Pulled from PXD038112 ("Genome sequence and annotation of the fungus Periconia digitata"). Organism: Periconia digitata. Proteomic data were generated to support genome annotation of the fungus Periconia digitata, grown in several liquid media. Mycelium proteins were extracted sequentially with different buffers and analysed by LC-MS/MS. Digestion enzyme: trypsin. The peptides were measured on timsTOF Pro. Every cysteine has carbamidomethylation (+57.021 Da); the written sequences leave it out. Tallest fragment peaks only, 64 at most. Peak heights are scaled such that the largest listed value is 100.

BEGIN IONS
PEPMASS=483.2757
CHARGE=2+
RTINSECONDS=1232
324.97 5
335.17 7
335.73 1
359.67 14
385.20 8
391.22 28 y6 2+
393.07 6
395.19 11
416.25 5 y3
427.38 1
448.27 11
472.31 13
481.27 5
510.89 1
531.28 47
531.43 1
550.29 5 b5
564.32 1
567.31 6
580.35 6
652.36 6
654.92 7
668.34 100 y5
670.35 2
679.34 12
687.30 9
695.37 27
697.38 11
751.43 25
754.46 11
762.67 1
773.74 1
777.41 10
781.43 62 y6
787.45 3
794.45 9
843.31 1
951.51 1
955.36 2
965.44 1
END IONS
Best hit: ALIDHLQR
Chance of being right: 80%
Lower-ranked matches: other (prob. 20%)
Neutral mass: 964.537 Da